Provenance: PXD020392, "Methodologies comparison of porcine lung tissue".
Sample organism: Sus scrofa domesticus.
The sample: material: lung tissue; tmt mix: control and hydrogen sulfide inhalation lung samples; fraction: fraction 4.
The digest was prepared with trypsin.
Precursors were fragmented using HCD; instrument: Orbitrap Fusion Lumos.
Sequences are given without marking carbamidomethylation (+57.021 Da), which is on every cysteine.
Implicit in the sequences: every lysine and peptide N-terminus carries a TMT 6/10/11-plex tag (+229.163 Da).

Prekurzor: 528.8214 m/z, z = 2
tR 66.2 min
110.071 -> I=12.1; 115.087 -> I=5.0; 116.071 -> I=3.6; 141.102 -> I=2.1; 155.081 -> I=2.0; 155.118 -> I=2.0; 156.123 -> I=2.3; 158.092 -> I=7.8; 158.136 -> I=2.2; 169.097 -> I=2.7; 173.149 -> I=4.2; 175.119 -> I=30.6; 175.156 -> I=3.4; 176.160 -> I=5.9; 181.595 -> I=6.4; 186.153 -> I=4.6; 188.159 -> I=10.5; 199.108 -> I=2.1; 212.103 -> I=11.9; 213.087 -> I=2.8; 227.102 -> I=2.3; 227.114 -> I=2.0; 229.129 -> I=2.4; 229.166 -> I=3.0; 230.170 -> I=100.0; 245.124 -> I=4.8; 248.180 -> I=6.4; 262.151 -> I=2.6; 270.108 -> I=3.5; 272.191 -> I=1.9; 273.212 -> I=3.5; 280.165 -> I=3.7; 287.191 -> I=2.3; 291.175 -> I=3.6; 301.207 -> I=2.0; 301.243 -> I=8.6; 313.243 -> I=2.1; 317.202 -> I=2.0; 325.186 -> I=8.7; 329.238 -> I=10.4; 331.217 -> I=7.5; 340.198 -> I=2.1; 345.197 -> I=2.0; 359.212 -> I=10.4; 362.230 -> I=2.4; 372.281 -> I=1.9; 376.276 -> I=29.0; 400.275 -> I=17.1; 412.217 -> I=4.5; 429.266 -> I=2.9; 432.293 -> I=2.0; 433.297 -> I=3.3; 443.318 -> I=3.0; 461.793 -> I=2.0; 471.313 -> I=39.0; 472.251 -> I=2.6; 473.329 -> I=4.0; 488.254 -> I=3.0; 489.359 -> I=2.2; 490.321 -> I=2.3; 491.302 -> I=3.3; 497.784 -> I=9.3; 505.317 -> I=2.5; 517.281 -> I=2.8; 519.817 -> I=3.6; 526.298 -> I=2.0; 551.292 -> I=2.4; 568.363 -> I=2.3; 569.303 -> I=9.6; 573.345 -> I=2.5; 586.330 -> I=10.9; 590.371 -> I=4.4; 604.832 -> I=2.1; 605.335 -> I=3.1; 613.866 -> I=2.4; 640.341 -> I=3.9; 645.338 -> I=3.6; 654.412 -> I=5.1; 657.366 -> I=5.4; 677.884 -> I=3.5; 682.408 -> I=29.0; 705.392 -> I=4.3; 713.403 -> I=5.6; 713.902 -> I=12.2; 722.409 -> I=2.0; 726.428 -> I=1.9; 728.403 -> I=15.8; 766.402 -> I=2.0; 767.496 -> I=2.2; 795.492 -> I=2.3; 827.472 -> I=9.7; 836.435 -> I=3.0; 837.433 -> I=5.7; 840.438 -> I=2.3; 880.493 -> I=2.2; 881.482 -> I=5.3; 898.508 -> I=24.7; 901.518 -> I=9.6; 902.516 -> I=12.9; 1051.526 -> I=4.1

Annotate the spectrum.
- y1, 175.119
- y2, 262.151
- y5, 586.330
- y6, 657.366
- y7, 728.403
- b1, 329.238
- b2, 400.275
- b3, 471.313
- b4, 568.363
- b5, 682.408
- b6, 795.492
- y1-NH3, 158.092
- y2-NH3, 245.124
- y4-NH3, 472.251
- y5-NH3, 569.303
- y6-NH3, 640.341
- a1, 301.243
- a2, 372.281
- a3, 443.318
- a5, 654.412
- a6, 767.496
- precursor-H2O^2, 519.817
- int PNL, 325.186
- int PNLS, 412.217
- cleaved tag, 230.170

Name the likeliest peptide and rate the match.
VAAPNLSR
Match confidence: 99%

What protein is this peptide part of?
CXADR Ig-like cell adhesion molecule (CXADR, A0A4X1UIP0), residues 403 to 410; it is shared, with other genes numbering 3.

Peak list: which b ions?
b1, b2, b3, b4, b5 and b6.